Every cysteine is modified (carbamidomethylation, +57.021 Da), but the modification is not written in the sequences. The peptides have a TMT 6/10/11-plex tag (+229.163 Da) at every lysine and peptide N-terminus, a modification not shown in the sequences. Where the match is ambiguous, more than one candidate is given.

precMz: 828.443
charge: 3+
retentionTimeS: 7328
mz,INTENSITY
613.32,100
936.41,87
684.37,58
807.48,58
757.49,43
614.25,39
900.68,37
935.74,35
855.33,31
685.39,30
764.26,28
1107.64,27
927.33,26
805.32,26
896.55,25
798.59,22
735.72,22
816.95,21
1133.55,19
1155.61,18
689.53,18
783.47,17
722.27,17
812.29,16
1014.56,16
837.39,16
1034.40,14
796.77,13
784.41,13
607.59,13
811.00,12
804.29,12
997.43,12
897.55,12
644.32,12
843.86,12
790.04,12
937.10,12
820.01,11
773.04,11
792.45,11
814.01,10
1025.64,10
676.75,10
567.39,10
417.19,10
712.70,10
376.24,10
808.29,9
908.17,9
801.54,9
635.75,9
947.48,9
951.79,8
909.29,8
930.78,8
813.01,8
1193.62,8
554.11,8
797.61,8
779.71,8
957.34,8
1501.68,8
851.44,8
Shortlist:
* SQPLQITDTQQGCIAPVELR (almost certain)
Theoretical neutral mass: 2482.3053 Da
Bond coverage: 9 of 19
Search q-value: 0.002
Protein match: NHL repeat-containing protein 2 (NHLRC2, Q8NBF2)
Residues: 704-723
Specificity: one end was not made by the enzyme
Stretches of unproven order: S1-Q5, T7-T9, P16-V17, E18-R20
Explained peaks:
613.32 → y5
936.41 → b15^2+
684.37 → y6
614.25 → y5 isotope
900.68 → b14^2+
685.39 → y6 isotope
896.55 → b6
783.47 → b5
1014.56 → y9
897.55 → b6 isotope
843.86 → b13^2+
417.19 → y3
635.75 → y11^2+
957.34 → y8

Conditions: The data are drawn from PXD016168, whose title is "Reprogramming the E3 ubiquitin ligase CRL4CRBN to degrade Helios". The sample material stems from Homo sapiens. Sample conditions: run type: fraction series; strain: Jurkat; material: cells; health: T-cell acute lymphoblastic leukemia cell line; time: 4 hours; tmt channels: vehicle (DMSO) x3, ALV1 1 µM, ALV2 1 µM; fraction: 6. For digestion, trypsin was used. The mass spectrometer used was Orbitrap Fusion Lumos, with CID as the fragmentation method. Fragment masses are of low resolution, good to about 0.5 m/z.